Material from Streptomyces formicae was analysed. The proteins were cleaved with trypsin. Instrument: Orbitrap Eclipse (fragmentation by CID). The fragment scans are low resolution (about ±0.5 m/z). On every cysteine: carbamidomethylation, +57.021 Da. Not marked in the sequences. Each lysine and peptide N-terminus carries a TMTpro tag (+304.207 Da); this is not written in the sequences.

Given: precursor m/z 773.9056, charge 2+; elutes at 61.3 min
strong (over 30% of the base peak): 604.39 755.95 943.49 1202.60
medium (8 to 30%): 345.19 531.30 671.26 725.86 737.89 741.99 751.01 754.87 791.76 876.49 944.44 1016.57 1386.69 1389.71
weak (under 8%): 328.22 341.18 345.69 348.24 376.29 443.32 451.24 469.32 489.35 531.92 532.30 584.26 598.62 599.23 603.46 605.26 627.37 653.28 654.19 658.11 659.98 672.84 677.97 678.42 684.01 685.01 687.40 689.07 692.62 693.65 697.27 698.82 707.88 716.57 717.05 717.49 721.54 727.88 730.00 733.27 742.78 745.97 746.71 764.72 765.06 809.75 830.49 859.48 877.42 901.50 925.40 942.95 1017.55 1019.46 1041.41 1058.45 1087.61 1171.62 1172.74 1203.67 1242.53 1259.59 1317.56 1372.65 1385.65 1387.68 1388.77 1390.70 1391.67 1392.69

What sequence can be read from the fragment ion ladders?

The precursor is at m/z 773.9056, its charge is 2+, and its neutral mass is 1545.797 Da.

The y-ion series, read from the C-terminus, with a start of 19.018 (water plus a proton):
y? 345.19: +326.17 = tentatively Y + Y
y? 531.30: +186.11 = possibly W, or A + D, or E + G, or S + V (order not shown)
y? 717.49: +186.19 = possibly W, or A + D, or E + G, or S + V (order not shown)
y? 943.49: +226.00 = possibly E + P, or L/I + L/I (order not shown)
y? 1058.45: +114.96 = D
y? 1171.62: +113.17 = L/I
Between the last y ion and the whole peptide (MH+): 375.18 = A with the terminal +304.21

b series, reading in from the N-terminus, initial value a proton (1.007):
b1 376.29: +375.28 = A with the terminal +304.21
b2 489.35: +113.06 = L/I
b3 604.39: +115.04 = D
b5 830.49: +226.10 = possibly E + P, or L/I + L/I (order not shown)
b6 901.50: +71.01 = A
b7 1016.57: +115.07 = D
b8 1087.61: +71.04 = A
b9 1202.60: +114.99 = D
b10 1259.59: +56.99 = G
b11 1372.65: +113.06 = L/I
End of the b ladder to MH+ - H2O: 156.14 = R

That gives ALD<226.10>ADADGLR; these steps do not settle the rest. I and L are not distinguished.

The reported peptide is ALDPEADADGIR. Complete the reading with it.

PE weighs 226.095, for the gap of 226.10.
The peptide's calculated mass is 1545.796 Da.

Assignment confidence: very high
What each peak is: y9 (943.49), b3 (604.39), b9 (1202.60), y5 (531.30), b7 (1016.57), y3 (345.19), y9 13C (944.44), y7 (717.49), b3 13C (605.26), b1 (376.29), prec-H2O^2 (765.06), b5 (830.49), y11 (1171.62), b2 (489.35), y10 (1058.45), b7 13C (1017.55), b11 (1372.65), b9 13C (1203.67), b10 (1259.59), b6 (901.50), y11 13C (1172.74), b8 (1087.61)